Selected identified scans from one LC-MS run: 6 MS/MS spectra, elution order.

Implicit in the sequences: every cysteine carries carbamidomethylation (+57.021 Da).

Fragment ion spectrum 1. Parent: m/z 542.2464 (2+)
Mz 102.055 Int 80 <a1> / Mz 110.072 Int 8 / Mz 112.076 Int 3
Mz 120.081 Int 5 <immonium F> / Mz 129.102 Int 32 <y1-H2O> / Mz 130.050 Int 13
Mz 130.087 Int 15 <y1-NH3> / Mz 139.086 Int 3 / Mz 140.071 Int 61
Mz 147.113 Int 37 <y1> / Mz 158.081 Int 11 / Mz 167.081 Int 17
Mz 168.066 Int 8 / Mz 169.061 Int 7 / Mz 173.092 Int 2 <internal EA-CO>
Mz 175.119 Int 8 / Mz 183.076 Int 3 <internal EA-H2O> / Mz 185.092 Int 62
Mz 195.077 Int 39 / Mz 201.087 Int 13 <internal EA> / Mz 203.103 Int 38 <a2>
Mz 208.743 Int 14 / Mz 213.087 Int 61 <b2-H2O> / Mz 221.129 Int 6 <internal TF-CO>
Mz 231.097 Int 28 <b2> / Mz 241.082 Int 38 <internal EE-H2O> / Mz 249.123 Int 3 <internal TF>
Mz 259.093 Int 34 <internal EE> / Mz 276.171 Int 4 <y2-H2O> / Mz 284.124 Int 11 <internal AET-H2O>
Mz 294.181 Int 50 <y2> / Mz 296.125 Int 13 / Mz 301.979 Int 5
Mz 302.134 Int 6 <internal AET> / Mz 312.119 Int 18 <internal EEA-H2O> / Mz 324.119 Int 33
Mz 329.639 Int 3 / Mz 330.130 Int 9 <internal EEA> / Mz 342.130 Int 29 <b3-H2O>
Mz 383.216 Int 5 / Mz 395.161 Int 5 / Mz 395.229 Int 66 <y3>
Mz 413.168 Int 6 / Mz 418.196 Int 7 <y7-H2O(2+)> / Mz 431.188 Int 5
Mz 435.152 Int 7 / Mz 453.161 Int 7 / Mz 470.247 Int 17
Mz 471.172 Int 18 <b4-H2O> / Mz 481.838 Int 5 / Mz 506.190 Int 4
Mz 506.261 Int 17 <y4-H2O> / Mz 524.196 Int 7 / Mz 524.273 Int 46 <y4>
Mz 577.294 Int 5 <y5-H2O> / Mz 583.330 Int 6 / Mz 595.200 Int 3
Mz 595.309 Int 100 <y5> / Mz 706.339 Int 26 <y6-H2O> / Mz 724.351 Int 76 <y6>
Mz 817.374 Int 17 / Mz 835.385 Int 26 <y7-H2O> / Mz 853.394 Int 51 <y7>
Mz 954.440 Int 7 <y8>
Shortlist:
1. ETEEAETFK, probability 0.99

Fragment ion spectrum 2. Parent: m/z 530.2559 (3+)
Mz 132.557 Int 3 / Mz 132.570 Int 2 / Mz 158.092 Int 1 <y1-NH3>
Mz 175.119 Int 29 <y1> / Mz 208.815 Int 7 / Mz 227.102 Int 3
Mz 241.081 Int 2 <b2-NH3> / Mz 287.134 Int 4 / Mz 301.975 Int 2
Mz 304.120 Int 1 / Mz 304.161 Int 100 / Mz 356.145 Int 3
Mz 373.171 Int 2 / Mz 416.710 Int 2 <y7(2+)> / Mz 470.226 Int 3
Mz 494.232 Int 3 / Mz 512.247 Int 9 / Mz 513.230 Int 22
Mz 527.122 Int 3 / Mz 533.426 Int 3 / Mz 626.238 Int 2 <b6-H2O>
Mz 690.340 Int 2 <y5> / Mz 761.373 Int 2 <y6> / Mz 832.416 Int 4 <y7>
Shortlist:
1. QEEDAAIAAEEEKR, probability 0.90

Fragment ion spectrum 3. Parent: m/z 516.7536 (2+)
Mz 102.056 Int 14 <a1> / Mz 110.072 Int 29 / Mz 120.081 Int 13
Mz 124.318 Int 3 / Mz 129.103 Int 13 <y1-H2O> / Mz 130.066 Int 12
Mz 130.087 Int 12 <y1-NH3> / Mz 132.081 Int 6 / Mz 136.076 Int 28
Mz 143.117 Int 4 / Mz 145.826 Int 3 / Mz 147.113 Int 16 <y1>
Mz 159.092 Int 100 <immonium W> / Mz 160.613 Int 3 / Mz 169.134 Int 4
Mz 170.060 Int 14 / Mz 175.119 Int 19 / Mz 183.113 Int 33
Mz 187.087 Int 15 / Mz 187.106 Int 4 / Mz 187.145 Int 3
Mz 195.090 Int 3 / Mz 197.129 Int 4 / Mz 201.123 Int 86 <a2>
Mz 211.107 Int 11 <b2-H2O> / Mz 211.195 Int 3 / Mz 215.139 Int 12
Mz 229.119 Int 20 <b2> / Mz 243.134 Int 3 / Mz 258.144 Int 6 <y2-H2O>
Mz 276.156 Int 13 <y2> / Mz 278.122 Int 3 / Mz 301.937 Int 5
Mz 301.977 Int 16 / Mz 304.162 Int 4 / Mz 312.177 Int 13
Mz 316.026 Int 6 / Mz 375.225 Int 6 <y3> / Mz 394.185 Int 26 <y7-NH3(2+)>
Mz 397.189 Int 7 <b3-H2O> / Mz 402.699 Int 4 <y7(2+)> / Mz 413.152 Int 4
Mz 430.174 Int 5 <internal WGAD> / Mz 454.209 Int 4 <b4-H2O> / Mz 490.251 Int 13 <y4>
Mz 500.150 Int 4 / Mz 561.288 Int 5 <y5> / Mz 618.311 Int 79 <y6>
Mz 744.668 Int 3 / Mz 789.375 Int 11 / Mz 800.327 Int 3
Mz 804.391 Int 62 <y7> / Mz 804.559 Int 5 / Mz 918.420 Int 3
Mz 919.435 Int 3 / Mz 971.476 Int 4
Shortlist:
1. EVWGADVEK, probability 0.99

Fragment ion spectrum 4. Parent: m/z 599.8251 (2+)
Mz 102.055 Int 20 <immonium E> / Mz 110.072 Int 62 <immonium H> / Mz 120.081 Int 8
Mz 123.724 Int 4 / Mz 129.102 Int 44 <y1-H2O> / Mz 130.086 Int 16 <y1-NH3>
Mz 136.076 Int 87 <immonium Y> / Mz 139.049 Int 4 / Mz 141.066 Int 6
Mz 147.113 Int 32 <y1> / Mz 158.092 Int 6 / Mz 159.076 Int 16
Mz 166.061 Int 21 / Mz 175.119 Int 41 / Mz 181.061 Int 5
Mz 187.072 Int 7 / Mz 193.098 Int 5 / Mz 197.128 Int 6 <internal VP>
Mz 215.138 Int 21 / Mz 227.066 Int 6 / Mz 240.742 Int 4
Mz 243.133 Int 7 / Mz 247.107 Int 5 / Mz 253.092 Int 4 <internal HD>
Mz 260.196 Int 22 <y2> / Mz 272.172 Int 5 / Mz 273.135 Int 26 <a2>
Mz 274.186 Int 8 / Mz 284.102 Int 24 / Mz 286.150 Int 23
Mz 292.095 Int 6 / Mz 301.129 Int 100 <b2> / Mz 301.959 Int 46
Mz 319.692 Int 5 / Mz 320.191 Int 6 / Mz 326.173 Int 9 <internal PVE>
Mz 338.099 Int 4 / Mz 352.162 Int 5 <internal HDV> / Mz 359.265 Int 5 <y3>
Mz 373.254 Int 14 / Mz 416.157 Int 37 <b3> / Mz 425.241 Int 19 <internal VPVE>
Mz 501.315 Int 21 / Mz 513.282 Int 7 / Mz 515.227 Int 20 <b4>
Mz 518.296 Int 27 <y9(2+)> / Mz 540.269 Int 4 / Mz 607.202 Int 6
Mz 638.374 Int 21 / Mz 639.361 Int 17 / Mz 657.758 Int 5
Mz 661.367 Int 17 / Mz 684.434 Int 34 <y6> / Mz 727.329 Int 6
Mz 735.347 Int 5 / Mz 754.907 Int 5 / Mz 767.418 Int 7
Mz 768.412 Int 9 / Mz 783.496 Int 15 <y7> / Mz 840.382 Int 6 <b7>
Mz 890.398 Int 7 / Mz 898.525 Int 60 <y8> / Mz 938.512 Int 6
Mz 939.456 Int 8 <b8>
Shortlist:
1. YHDVPVEVLK, probability 0.99

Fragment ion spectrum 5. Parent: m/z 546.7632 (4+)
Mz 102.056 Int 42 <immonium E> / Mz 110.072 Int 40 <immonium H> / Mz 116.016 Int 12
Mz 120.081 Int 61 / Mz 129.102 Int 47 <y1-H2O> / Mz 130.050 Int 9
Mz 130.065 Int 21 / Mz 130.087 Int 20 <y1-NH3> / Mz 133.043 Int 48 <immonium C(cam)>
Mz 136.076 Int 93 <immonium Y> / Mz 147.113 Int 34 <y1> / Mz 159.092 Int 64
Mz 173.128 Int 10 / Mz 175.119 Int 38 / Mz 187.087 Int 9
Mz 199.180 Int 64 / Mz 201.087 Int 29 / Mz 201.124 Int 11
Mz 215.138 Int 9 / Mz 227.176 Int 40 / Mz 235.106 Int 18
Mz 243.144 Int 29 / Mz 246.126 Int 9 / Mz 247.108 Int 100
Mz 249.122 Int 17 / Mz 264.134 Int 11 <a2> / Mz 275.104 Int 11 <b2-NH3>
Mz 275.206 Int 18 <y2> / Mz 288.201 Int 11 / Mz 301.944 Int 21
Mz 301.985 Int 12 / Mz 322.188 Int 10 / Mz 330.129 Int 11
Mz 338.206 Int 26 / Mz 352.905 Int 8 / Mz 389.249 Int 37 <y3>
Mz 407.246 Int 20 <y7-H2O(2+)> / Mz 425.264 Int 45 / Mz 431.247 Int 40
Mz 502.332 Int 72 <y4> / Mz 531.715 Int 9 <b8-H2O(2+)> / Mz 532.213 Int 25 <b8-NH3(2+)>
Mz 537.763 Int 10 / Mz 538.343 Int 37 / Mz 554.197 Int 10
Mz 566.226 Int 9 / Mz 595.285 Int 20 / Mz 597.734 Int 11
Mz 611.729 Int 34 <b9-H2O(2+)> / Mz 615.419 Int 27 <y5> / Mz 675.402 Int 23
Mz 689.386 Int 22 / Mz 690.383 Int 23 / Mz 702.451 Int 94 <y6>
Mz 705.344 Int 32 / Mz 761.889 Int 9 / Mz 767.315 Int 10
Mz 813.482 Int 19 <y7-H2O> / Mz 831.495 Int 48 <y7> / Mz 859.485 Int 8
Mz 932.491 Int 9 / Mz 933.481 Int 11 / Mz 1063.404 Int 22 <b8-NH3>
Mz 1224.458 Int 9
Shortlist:
1. QYTEHYEECIESILNKK, probability 0.90

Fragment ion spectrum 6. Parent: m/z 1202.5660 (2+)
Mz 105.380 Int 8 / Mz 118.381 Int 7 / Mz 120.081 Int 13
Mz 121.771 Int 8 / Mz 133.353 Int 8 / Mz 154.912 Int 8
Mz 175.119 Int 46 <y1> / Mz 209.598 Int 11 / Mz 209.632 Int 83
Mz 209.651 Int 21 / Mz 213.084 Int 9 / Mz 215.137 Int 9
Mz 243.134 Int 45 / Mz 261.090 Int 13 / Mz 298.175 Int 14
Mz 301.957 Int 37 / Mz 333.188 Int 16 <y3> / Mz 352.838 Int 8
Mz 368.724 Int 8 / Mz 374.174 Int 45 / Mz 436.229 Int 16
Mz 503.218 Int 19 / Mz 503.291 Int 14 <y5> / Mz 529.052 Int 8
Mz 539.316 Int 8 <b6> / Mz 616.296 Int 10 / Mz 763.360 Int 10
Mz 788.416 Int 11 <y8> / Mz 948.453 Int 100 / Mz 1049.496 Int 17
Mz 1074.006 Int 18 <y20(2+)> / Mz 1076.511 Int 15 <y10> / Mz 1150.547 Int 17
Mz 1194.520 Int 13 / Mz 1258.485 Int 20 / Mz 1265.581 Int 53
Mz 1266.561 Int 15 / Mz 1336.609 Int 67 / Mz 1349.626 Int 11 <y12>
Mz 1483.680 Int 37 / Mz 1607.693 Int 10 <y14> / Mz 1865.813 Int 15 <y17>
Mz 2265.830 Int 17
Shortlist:
1. GLSPLAGSNEESWCQGLDGLASR, probability 0.85

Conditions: The sample derives from Arabidopsis thaliana. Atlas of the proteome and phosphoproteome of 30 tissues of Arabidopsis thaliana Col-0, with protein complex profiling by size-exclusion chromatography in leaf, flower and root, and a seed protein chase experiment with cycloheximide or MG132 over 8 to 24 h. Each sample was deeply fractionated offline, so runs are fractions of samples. Sample details: strain: Columbia-0; genotype: wild type. Protease: trypsin. How were the spectra acquired? On Q Exactive HF, using HCD.